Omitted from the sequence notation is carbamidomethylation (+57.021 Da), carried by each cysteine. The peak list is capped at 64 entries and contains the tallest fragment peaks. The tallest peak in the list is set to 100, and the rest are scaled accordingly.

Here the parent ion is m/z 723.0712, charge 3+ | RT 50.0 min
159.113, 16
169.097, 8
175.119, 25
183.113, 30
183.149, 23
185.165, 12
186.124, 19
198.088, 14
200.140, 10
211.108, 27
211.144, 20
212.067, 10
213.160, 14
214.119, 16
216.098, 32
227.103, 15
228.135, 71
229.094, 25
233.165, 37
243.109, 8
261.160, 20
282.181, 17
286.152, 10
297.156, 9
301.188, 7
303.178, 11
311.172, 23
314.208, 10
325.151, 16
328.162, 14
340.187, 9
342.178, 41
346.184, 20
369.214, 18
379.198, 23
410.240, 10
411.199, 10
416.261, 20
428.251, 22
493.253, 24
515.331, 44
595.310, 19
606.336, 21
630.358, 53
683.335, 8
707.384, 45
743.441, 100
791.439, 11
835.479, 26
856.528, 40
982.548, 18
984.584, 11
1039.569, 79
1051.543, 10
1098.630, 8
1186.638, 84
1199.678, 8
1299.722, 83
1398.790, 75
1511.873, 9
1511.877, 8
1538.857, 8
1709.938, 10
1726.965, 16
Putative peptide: LNNVNTIVLFGFKTLFGGGR, secure, 99%
Chemical formula: C101H159N27O26
Monoisotopic mass: 2166.1950 Da
Mass error: -1.5 ppm
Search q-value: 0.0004
Order not shown by the fragments: L1-N2, N5-T6
Peak assignments:
175.119  y(1)+
346.184  y(4)+
493.253  y(5)+
606.336  y(6)+
707.384  y(7)+
835.479  y(8)+
982.548  y(9)+
1039.569  y(10)+
1186.638  y(11)+
1299.722  y(12)+
1398.790  y(13)+
1511.873  y(14)+
1726.965  y(16)+
228.135  b(2)+
342.178  b(3)+
1709.938  y(16)-NH3+
211.108  b(2)-NH3+
325.151  b(3)-NH3+
200.140  a(2)+
185.165  internal-IV-CO
186.124  internal-NV-CO
198.088  internal-NT-H2O
213.160  internal-IV
214.119  internal-NV
216.098  internal-NT
229.094  internal-NN
233.165  internal-LF-CO
261.160  internal-LF
314.208  internal-TIV
328.162  internal-NNV
428.251  internal-VNTI

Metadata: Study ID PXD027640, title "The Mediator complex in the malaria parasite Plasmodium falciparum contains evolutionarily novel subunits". Organism(s): Plasmodium falciparum 3D7. Experimental condition: strain: 3D7; genotype: PfMed31 HA-tagged; treatment: bait: PfMed31-HA. The protease here was trypsin. What were the spectra measured on? Q Exactive.